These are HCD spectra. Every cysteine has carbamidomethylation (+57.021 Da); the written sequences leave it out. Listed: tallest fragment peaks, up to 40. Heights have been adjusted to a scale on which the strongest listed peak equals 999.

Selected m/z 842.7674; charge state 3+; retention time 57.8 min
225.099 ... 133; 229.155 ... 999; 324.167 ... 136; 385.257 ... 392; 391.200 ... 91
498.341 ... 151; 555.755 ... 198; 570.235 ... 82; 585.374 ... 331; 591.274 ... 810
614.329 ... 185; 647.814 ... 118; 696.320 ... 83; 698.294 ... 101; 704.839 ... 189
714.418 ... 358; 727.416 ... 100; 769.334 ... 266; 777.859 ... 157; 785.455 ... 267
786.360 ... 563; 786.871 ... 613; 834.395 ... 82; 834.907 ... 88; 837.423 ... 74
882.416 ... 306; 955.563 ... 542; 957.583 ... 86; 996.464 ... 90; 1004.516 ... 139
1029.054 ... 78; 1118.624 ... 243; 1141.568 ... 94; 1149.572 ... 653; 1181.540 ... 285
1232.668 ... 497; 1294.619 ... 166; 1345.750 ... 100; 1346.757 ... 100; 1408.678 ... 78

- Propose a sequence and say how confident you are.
  SHVMDQAINNAINYLGAESLRPL (confidence 99%)

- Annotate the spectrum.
  * 225.10 = b2
* 229.16 = y2
* 324.17 = b3
* 385.26 = y3
* 391.20 = INY internal
* 498.34 = y4
* 555.76 = b10^2+
* 570.24 = b5
* 585.37 = y5
* 591.27 = b11^2+
* 647.81 = b12^2+
* 696.32 = b13-NH3^2+
* 698.29 = b6
* 704.84 = b13^2+
* 714.42 = y6
* 769.33 = b7
* 777.86 = b14-NH3^2+
* 785.46 = y7
* 834.40 = b15-NH3^2+
* 882.42 = b8
* 955.56 = y9
* 996.46 = b9
* 1118.62 = y10
* 1149.57 = b21^2+
* 1181.54 = b11
* 1232.67 = y11
* 1294.62 = b12
* 1345.75 = y12
* 1346.76 = y12 M+1
* 1408.68 = b13

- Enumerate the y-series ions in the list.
  y2, y3, y4, y5, y6, y7, y9, y10, y11 and y12.

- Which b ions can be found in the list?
  b2, b3, b5, b6, b7, b8, b9, b10, b11, b12, b13 and b21.

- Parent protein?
  DNA-binding protein Ikaros (IKZF1, Q13422), residues 308 to 330.